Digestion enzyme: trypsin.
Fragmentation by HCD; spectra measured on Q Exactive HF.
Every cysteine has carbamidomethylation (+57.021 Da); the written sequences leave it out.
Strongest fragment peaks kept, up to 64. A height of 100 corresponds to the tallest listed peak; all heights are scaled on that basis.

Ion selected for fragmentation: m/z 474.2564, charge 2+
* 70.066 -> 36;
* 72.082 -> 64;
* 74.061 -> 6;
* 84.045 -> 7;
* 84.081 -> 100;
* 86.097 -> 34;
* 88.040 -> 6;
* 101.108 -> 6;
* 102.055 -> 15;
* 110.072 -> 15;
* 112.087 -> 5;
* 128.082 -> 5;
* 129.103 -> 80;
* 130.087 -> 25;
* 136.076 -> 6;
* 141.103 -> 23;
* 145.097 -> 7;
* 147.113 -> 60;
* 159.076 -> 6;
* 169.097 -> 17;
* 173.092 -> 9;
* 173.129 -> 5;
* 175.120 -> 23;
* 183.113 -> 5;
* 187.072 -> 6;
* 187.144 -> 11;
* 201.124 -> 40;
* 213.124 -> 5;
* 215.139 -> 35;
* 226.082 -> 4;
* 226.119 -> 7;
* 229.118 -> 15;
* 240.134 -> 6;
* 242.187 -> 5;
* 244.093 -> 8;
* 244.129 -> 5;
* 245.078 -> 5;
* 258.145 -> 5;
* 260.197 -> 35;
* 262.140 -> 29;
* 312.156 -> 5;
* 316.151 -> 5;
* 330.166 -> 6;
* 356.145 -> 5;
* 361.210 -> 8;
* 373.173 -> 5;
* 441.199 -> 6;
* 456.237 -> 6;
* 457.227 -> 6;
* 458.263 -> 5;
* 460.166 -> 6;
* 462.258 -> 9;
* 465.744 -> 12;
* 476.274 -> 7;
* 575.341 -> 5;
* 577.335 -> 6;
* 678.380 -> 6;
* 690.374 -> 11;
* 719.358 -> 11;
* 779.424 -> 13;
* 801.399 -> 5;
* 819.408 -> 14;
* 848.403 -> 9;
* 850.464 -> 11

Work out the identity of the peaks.
imm(V) at 72.082, imm(T) at 74.061, imm(E-H2O) at 84.045, imm(K-NH3) at 84.081, imm(L/I) at 86.097, imm(D) at 88.040, a1+ at 101.108, imm(E) at 102.055, y1-H2O+ at 129.103, y1-NH3+ at 130.087, y1+ at 147.113, b2-H2O+ at 240.134, y2-H2O+ at 244.129, b2+ at 258.145, y2+ at 262.140, internal DIT-H2O at 312.156, internal TVD at 316.151, internal DIT at 330.166, b3-NH3+ at 356.145, y3+ at 361.210, b3+ at 373.173, y4+ at 462.258, parent-NH3++ at 465.744, y5+ at 575.341, y6+ at 690.374, b7+ at 801.399, y7+ at 819.408

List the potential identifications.
KEDITVDK, secure

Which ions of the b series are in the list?
b2, b3 and b7.

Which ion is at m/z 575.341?
m/z 575.341 = y5+; the last 5 residues (ITVDK), charge 1+.

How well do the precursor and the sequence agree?
Calculation gives m/z 474.2558, hence an error of +1.2 ppm.